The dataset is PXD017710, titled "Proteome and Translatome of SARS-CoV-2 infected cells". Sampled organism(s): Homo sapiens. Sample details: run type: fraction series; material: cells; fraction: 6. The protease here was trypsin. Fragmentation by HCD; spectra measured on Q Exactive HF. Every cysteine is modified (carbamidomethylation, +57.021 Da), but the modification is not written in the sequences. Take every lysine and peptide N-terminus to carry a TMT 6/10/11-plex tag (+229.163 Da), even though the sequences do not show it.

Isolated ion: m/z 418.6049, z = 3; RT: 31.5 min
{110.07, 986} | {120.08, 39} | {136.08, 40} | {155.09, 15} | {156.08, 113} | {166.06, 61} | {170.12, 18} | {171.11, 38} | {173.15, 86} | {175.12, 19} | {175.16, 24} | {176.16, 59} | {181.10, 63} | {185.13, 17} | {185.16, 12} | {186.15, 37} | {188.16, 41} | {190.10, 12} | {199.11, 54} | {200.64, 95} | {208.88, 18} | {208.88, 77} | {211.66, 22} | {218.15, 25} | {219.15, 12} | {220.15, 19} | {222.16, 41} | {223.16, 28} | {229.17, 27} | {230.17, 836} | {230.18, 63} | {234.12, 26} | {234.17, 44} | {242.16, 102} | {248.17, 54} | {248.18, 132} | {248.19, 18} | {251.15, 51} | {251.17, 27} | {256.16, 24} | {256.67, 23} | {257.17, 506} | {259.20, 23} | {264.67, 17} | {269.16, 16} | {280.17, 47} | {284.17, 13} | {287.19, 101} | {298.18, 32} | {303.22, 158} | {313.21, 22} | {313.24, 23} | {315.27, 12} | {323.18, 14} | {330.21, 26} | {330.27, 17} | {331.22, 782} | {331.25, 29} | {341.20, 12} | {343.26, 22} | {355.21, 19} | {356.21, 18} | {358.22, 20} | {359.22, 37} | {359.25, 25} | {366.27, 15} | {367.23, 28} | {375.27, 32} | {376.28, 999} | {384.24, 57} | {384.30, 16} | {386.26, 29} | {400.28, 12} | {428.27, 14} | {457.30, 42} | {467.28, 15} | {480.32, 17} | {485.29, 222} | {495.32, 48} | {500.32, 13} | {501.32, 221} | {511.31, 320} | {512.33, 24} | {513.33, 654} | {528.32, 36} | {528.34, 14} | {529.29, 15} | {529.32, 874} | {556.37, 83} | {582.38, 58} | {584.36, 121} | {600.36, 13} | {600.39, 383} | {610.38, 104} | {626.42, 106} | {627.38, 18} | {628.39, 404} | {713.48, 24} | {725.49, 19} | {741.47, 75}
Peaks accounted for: 376.28: y1 | 513.33: y2 | 257.17: y2^2 | 626.42: y3 | 725.49: y4 | 331.22: b1 | 428.27: b2 | 529.32: b3 | 628.39: b4 | 741.47: b5 | 359.25: y1-NH3 | 495.32: y2-H2O | 511.31: b3-H2O | 610.38: b4-H2O | 303.22: a1 | 400.28: a2 | 501.32: a3 | 600.39: a4 | 713.48: a5 | 171.11: int PT-CO | 181.10: int PT-H2O | 199.11: int PT | 223.16: int IH-CO | 251.15: int IH | 280.17: int PTV-H2O | 298.18: int PTV | 110.07: imm(H) | 230.17: tag ion
Best candidate: TPTVIHK
Probability correct: 0.99
PTMs: only the fixed ones
Chemical formula: C52[13C]8H102N12[15N]2O14
Intensity explained: 74%
Backbone bonds with an ion: 6 of 6
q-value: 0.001
Protein's organism: Homo sapiens
Measured neutral mass: 1252.793 Da
Order not fixed by the main ion series: none